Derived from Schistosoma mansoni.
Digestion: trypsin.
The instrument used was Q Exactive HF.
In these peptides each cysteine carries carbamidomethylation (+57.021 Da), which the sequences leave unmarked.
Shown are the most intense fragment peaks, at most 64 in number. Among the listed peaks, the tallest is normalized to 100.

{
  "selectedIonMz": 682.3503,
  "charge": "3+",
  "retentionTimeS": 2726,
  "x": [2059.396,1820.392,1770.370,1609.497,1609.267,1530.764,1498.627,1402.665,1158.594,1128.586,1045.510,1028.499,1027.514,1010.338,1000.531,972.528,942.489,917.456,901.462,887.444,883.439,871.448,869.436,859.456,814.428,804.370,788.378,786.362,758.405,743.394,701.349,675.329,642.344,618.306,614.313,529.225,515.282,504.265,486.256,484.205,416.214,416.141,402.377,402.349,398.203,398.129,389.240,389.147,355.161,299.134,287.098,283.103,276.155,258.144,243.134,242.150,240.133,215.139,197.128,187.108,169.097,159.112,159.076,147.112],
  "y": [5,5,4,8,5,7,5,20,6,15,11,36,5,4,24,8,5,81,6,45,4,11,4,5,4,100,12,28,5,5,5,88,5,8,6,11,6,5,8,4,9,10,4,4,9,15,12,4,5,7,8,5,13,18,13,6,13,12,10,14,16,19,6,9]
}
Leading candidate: VSATGVKDEIQIEGNDIEK, 99%
Modifications: none | Elemental formula: C86H145N23O34 | Calculated mass: 2044.0324 Da | Matched intensity: 76% | Protein match: Large ribosomal subunit protein uL6 (G4VG38) | Residues: 131-149 | Order not shown by the fragments: V1-S2, T4-G5
Fragment matches:
804.370: y(7)
675.329: y(6)
917.456: y(8)
887.444: b(9)
786.362: y(7)-H2O
1000.531: b(10)
1402.665: y(12)
159.112: a(2)
258.144: b(3)
169.097: b(2)-H2O
1128.586: b(11)
187.108: b(2)
276.155: y(2)
240.133: b(3)-H2O
243.134: EI internal
215.139: EI-CO internal
389.240: y(3)
1045.510: y(9)
416.141: EGND internal
147.112: y(1)
416.214: b(5)
398.203: b(5)-H2O
972.528: a(10)
287.098: GND internal
618.306: y(5)
486.256: y(4)-H2O
1530.764: y(13)
242.150: IQ internal
159.076: SA internal
515.282: b(6)
1158.594: y(10)
758.405: b(8)
859.456: a(9)
504.265: y(4)
869.436: b(9)-H2O